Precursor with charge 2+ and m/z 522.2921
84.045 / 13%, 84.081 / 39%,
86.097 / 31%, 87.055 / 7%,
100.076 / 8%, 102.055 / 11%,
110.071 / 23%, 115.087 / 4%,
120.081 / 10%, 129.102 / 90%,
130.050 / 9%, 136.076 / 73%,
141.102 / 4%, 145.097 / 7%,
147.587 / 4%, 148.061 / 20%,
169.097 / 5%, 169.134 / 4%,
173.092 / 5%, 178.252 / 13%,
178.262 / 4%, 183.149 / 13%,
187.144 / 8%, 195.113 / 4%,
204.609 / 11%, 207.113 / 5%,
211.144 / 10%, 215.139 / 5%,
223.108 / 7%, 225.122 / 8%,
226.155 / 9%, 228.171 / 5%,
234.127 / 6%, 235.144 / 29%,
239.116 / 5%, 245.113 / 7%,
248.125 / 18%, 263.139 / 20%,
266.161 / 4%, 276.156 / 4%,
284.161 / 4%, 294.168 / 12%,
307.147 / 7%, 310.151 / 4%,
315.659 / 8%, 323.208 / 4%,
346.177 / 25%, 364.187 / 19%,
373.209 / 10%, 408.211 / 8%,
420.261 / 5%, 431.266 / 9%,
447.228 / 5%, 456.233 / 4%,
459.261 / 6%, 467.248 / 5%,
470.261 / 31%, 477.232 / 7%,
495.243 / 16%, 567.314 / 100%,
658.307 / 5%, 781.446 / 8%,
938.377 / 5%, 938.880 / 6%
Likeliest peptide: VYTIPPPKE
Assignment confidence: 0.99
Modifications: none | Elemental formula: C50H78N10O14 | Theoretical neutral mass: 1042.5699 Da | Error: -0.2 ppm | Precursor neutral mass: 1042.570 Da | Residues whose order the peaks leave open: V1-Y2
Explained peaks:
mz,ion
148.061,y1
276.156,y2
373.209,y3
470.261,y4
567.314,y5
284.161,y5^2+
781.446,y7
263.139,b2
364.187,b3
130.050,y1-H2O
346.177,b3-H2O
459.261,b4-H2O
235.144,a2
183.149,int(IP-CO)
187.144,int(TI-CO)
195.113,int(PP)
211.144,int(IP)
215.139,int(TI)
226.155,int(PK)
323.208,int(PPK)
420.261,int(PPPK)
84.045,Imm-E-H2O
84.081,Imm-K-NH3
86.097,Imm-L/I
102.055,Imm-E
136.076,Imm-Y

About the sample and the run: Sampled organism(s): Homo sapiens. The sample: material: cell lysate affinity pull-down; extract: anti-HA pull-down. enzyme=Glu-C. Tandem mass spectra were obtained on Orbitrap Fusion Lumos by means of HCD fragmentation.